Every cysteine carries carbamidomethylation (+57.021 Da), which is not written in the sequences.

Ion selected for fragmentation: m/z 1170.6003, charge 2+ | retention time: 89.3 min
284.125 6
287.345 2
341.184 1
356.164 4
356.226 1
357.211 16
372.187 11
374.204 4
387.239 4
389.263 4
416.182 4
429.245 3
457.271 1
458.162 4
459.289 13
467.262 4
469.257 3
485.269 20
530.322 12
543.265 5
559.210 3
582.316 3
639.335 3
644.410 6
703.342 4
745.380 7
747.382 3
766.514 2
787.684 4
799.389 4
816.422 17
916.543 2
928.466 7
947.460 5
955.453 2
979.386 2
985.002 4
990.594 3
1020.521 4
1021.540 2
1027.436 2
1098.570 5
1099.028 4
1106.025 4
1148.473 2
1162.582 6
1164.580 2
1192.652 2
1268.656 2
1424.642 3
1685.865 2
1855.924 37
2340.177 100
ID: AQTALPYAMNSEFSSVLAAQLK (0.99)
Modifications: none
Chemical formula: C104H166N26O33S
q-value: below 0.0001
Source protein: Vesicle-associated membrane protein 7 (VAMP7, Q17QI5)
Stretches of unproven order: A1-T3, N10-S11, E12-F13, S14-L17, A19-K22
Labelled peaks:
284.125 6 b_3-NH3
287.345 2 ?
341.184 1 ?
356.164 4 ?
356.226 1 ?
357.211 16 ?
372.187 11 b_4
374.204 4 internal LPY
387.239 4 ?
389.263 4 ?
416.182 4 ?
429.245 3 ?
457.271 1 a_5
458.162 4 ?
459.289 13 y_4
467.262 4 b_5-H2O
469.257 3 ?
485.269 20 b_5
530.322 12 y_5
543.265 5 ?
559.210 3 ?
582.316 3 b_6
639.335 3 ?
644.410 6 ?
703.342 4 ?
745.380 7 b_7
747.382 3 ?
766.514 2 ?
787.684 4 ?
799.389 4 b_8-NH3
816.422 17 b_8
916.543 2 y_9
928.466 7 y_17++
947.460 5 b_9
955.453 2 ?
979.386 2 ?
985.002 4 y_18++
990.594 3 ?
1020.521 4 y_19++
1021.540 2 ?
1027.436 2 ?
1098.570 5 ?
1099.028 4 ?
1106.025 4 ?
1148.473 2 ?
1162.582 6 ?
1164.580 2 ?
1192.652 2 y_11
1268.656 2 ?
1424.642 3 b_13
1685.865 2 ?
1855.924 37 y_17
2340.177 100 prec

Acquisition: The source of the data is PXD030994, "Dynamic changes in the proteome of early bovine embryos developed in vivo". Sample species: Bos taurus. The study follows proteome changes across preimplantation development of bovine embryos produced in vivo in superovulated, inseminated donor cows. Pools of embryos at successive stages (8-12 cell, morula, compact morula, blastocyst in these runs) were compared by label-free spectral counting, with pairwise comparisons between consecutive stages. Embryo pools lysed, reduced, alkylated and Trypsin/LysC digested with PreOmics iST kit; one embryo-equivalent (~300 ng) on Aurora C18 nanoLC column, 120 min gradient, timsTOF Pro DDA-PASEF; spectral counting quantification. Sample conditions: strain: Holstein (donor dams); material: pooled embryos; setting: developed in vivo; time: 8-12 cell stage. Protease for the digest: trypsin. The instrument was timsTOF Pro.